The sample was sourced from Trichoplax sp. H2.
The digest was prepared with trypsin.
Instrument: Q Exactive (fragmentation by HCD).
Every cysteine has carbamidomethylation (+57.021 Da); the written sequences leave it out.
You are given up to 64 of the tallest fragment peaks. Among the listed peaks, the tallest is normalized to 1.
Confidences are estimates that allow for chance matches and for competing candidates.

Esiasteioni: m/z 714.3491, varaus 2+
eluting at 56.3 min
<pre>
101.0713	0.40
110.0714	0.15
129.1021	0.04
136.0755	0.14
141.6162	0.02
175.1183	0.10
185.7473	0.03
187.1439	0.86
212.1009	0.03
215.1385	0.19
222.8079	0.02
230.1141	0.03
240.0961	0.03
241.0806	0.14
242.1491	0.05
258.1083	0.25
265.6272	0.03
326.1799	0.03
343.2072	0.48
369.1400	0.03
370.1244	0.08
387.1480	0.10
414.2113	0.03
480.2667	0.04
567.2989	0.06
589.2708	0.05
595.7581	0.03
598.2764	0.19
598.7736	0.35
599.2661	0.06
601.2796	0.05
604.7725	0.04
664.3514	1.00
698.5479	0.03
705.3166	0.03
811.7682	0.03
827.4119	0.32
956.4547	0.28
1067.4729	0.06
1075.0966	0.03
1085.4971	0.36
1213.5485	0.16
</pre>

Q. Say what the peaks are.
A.
101.0713 → immonium Q
110.0714 → immonium H
136.0755 → immonium Y
175.1183 → y1
187.1439 → a2
215.1385 → b2
230.1141 → int QE-CO
240.0961 → int QE-H2O
242.1491 → int LQ
258.1083 → int QE
326.1799 → y3-NH3
343.2072 → y3
369.1400 → int QEE-H2O
387.1480 → int QEE
414.2113 → y7^2+
480.2667 → y4
567.2989 → y5
598.2764 → y10-H2O^2+
598.7736 → y10-NH3^2+
601.2796 → b5
664.3514 → y6
827.4119 → y7
956.4547 → y8
1067.4729 → b9-H2O
1085.4971 → b9
1213.5485 → y10

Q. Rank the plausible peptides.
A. TLQEEYPSHPAR
Match probability: 99%

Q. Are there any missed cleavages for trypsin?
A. No.

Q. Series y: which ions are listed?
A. y1, y3, y4, y5, y6, y7, y8 and y10.

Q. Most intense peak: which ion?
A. Assignment for m/z 664.3514: y6, i.e. the last 6 residues (PSHPAR), charge 1+.

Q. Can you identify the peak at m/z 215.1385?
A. The peak at m/z 215.1385 is b2: the first 2 residues (TL), charge 1+.